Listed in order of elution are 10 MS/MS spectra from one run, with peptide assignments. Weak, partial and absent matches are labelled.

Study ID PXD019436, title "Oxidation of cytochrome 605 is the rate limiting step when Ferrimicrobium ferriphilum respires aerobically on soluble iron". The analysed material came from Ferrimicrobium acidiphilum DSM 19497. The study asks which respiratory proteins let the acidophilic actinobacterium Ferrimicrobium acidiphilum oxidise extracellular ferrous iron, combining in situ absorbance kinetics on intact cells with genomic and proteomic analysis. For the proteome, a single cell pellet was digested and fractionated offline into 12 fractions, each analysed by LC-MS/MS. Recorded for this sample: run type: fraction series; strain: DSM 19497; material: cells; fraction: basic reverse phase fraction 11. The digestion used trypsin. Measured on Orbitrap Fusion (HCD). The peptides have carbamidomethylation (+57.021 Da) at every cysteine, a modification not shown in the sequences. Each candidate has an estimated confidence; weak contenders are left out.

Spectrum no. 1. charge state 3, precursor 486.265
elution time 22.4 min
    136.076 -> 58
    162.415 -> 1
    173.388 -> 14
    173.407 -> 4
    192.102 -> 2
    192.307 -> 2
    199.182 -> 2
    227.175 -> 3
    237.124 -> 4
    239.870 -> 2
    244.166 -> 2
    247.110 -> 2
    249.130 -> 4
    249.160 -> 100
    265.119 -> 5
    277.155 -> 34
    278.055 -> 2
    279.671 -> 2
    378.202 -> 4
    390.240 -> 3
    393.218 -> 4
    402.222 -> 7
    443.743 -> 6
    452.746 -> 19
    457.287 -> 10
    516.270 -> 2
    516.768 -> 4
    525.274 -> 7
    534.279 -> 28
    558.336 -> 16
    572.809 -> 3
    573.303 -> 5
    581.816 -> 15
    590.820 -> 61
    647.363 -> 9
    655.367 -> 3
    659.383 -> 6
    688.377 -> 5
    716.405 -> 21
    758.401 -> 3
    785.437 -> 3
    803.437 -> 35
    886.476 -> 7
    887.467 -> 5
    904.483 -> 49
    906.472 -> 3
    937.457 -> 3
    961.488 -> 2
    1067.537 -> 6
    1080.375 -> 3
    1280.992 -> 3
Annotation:
- y2 +PK, 244.166
- y4 +GR, 457.287
- y5 +T, 558.336
- y5^2, 279.671
- y6 +T, 659.383
- y7 +G, 716.405
- y8 +S, 803.437
- y8^2, 402.222
- y9 +T, 904.483
- y9^2, 452.746
- y10^2 +Y, 534.279
- y11^2 +L, 590.820
- y12^2 +I, 647.363
- b2 +YI, 277.155
- b3 +L, 390.240
- y8-H2O^2, 393.218
- y9-H2O, 886.476
- y9-NH3, 887.467
- y9-H2O^2, 443.743
- y10-H2O^2, 525.274
- y11-H2O^2, 581.816
- a2, 249.160
- internal IL-CO, 199.182
- internal IL, 227.175
- internal YT-CO, 237.124
- internal YT-H2O, 247.110
- internal YT, 265.119
- internal LYT, 378.202
- imm(Y), 136.076
Possible sequences:
  YILYTSGTTGRPK	99%
PTMs: none; Source protein: Acetate--CoA ligase (acsA2, A0A0D8FRT3); Location: 261-273; Taxon: Ferrimicrobium acidiphilum; Peptide ends: one end was not made by the enzyme

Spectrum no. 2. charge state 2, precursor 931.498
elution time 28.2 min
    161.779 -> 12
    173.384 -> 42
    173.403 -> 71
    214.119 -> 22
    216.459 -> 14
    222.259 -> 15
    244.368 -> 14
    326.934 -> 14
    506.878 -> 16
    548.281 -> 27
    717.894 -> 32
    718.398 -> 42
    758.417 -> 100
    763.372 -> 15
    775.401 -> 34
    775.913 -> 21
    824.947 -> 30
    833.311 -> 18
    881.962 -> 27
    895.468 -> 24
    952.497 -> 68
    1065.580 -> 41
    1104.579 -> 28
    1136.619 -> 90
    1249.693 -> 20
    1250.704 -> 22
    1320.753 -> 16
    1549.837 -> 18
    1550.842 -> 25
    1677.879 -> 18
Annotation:
- y6, 548.281
- y8 +PL, 758.417
- y9 +H, 895.468
- y10 +G, 952.497
- y11 +L, 1065.580
- y12 +A, 1136.619
- y13 +I, 1249.693
- y14 +A, 1320.753
- y16^2 +GG, 717.894
- y17^2 +N(deam), 775.401
- y18^2 +V, 824.947
- y19^2 +N, 881.962
- b2 +VN, 214.119
- b12, 1104.579
- y16^2 isotope, 718.398
- y13 isotope, 1250.704
Possible sequences:
  VNVN(deam)GGAIALGHPLGASGTR	98%
PTMs: deamidation on N4; Source protein: Beta-ketoadipyl-CoA thiolase (pcaF1, A0A0D8FWB8); Location: 336-355; Taxon: Ferrimicrobium acidiphilum

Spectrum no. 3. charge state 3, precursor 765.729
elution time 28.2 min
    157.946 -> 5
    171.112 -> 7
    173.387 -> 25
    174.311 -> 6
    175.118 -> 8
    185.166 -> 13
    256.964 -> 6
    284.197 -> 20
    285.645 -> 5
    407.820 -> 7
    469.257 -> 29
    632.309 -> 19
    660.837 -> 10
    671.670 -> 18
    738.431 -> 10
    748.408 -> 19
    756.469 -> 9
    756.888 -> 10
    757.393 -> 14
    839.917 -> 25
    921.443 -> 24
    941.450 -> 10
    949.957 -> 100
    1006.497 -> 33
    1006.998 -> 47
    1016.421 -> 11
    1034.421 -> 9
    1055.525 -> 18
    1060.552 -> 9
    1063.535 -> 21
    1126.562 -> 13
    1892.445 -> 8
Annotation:
- y17^2, 839.917
- y18^2 +Y, 921.443
- y19^2 +G, 949.957
- y20^2 +I, 1006.497
- b2 +VA, 171.112
- b3 +I, 284.197
- y19-NH3^2, 941.450
- y20^2 isotope, 1006.998
Possible sequences:
  VAIIGYGSQ(deam)GHAHALNLSDSGVK	20%
  VAIIGYGSQGHAHALN(deam)LSDSGVK	15%
The peaks do not settle the modification site.

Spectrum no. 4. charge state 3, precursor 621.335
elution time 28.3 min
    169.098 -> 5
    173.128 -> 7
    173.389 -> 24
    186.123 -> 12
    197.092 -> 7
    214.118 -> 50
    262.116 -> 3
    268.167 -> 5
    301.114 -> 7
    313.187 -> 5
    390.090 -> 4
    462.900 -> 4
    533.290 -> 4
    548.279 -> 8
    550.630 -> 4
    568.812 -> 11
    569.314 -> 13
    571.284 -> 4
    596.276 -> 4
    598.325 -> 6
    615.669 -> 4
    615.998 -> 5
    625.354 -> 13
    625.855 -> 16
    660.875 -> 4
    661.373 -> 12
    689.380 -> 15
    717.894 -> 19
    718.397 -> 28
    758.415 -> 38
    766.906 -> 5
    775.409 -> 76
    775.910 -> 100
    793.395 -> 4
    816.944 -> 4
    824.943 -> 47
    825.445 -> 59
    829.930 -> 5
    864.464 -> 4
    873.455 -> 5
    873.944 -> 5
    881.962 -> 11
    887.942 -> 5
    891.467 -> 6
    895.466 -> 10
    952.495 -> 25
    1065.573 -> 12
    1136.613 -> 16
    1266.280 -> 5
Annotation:
- y6, 548.279
- y8 +PL, 758.415
- y9 +H, 895.466
- y10 +G, 952.495
- y11 +L, 1065.573
- y11^2, 533.290
- y12 +A, 1136.613
- y12^2, 568.812
- y13^2 +I, 625.354
- y14^2 +A, 660.875
- y15^2 +G, 689.380
- y16^2 +G, 717.894
- y17^2 +N(deam), 775.409
- y18^2 +V, 824.943
- y19^2 +N, 881.962
- b2 +VN, 214.118
- b3 +V, 313.187
- y19-NH3^2, 873.455
- b2-NH3, 197.092
- a2, 186.123
- internal PLG, 268.167
- internal N(deam)GGA, 301.114
- y12^2 isotope, 569.314
- y13^2 isotope, 625.855
- y16^2 isotope, 718.397
- y17^2 isotope, 775.910
- y18^2 isotope, 825.445
Possible sequences:
  VNVN(deam)GGAIALGHPLGASGTR	99%
PTMs: deamidation on N4; Source protein: Beta-ketoadipyl-CoA thiolase (pcaF1, A0A0D8FWB8); Location: 336-355; Taxon: Ferrimicrobium acidiphilum

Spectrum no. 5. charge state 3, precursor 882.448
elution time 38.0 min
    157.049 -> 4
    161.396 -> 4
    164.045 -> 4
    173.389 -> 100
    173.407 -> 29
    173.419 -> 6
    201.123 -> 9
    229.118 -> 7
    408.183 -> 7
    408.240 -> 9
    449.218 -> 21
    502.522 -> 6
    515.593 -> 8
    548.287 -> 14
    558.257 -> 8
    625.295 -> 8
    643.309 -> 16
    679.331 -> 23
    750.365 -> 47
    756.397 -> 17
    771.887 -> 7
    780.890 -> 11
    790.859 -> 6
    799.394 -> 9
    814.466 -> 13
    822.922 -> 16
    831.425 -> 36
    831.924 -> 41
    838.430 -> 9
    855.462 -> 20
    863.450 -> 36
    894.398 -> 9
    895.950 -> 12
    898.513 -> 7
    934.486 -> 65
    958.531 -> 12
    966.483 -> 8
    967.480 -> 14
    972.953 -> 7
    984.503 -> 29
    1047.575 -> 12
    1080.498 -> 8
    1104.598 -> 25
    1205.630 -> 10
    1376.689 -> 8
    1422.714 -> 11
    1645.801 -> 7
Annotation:
- y4, 449.218
- y5 +V, 548.287
- y6 +M, 679.331
- y7 +A, 750.365
- y8 +L, 863.450
- y9 +A, 934.486
- y10 +I, 1047.575
- y11 +G, 1104.598
- y12 +T, 1205.630
- y14 +GN, 1376.689
- y17^2 +PTS, 831.425
- y18^2 +E, 895.950
- b6, 643.309
- b7 +I, 756.397
- b8 +V, 855.462
- b9 +E, 984.503
- y2-NH3, 201.123
- y17-NH3^2, 822.922
- b6-H2O, 625.295
- b8-NH3, 838.430
- b9-H2O, 966.483
- b9-NH3, 967.480
- b14-H2O, 1422.714
- internal VE, 229.118
- internal PTSGNT, 558.257
- y17^2 isotope, 831.924
Possible sequences:
  VN(deam)QNSVIVEPTSGNTGIALAMVCAAK	40%
  VNQN(deam)SVIVEPTSGNTGIALAMVCAAK	35%
  VNQ(deam)NSVIVEPTSGNTGIALAMVCAAK	25%
The peaks do not settle the modification site.
Source protein: Cysteine synthase (cysK1, A0A0D8FRU4); Location: 61-86; Taxon: Ferrimicrobium acidiphilum

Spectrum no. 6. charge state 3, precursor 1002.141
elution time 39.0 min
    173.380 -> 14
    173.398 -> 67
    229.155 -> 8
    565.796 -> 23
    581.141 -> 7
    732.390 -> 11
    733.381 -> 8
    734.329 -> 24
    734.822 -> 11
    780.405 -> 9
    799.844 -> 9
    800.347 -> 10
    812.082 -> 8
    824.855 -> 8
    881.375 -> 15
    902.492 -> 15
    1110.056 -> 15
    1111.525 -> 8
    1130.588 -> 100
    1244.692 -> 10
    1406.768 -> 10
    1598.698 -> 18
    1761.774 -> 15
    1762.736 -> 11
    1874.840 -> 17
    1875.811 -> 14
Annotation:
- y7, 732.390
- y9 +GL, 902.492
- y11 +PM, 1130.588
- y11^2, 565.796
- b12^2, 734.329
- b13 +M, 1598.698
- b13^2, 799.844
- b14 +Y, 1761.774
- b14^2, 881.375
- b15 +I, 1874.840
- b13^2 isotope, 800.347
Possible sequences:
  FTDQ(deam)SRPDYINEMYIPMGLTAENVAK	30%
  FTDQSRPDYIN(deam)EMYIPMGLTAENVAK	25%
The peaks do not settle the modification site.

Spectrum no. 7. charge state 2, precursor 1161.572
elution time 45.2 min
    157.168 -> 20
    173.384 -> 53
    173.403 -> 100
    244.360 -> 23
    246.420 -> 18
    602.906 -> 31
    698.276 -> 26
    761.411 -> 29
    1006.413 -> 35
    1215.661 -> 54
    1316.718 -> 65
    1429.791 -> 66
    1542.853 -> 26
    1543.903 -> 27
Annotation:
- y7, 761.411
- y12, 1215.661
- y13 +T, 1316.718
- y14 +L, 1429.791
- y15 +I, 1542.853
Possible sequences:
  AMMQ(deam)DMAILTGGQVISEEVGLK	60%

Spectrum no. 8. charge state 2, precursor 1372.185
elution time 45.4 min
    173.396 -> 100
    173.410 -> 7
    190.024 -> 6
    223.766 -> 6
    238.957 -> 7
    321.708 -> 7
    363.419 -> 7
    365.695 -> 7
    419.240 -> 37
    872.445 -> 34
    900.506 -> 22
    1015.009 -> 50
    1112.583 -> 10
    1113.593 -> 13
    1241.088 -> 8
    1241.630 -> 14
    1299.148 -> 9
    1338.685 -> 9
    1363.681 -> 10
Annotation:
- y3 +RPF, 419.240
- y7, 900.506
- y9 +PD, 1112.583
- y10 +E, 1241.630
- y11 +P, 1338.685
- y14^2 +EYI, 872.445
- y17^2 +AVD, 1015.009
- p-NH3^2, 1363.681
- y9 isotope, 1113.593
Possible sequences:
  IIELMDAVDEYIPEPDRPLDRPF	90%
PTMs: none; Source protein: Elongation factor Tu (tuf, A0A0D8FWX0); Location: 190-212; Taxon: Ferrimicrobium acidiphilum; Peptide ends: one end was not made by the enzyme

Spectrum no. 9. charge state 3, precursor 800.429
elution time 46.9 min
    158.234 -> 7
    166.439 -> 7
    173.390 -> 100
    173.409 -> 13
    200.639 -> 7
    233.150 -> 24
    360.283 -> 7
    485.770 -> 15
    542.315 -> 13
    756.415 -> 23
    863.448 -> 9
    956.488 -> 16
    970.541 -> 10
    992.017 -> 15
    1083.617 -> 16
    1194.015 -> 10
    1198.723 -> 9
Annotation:
- y2 +TL, 233.150
- b9, 970.541
- b9^2, 485.770
- b10 +I, 1083.617
- b10^2, 542.315
- b14^2, 756.415
- b16^2 +VD, 863.448
- b18^2 +GE, 956.488
- b19^2 +A, 992.017
Possible sequences:
  VM(ox)QSGKPLLIIAEDVDGEALATL	85%
PTMs: oxidation on M2; Source protein: Chaperonin GroEL (groL2, A0A0D8FWT3); Location: 238-260; Taxon: Ferrimicrobium acidiphilum; Peptide ends: one end was not made by the enzyme

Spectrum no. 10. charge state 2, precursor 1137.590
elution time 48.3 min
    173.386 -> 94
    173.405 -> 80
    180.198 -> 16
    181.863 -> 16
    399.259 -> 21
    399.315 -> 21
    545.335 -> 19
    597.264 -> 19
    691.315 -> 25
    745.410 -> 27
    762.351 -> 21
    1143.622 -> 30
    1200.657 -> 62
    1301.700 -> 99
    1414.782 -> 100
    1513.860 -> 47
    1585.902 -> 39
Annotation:
- y5, 545.335
- y7 +AE, 745.410
- y11, 1143.622
- y12 +G, 1200.657
- y13 +T, 1301.700
- y14 +L, 1414.782
- y15 +V, 1513.860
- y4-NH3, 399.259
Possible sequences:
  AMLQDMAVLTGGQ(deam)VIAEEVGLK	85%
PTMs: deamidation on Q13; Source protein: Chaperonin GroEL (groEL2, A0A0D8FX83); Location: 285-306; Taxon: Ferrimicrobium acidiphilum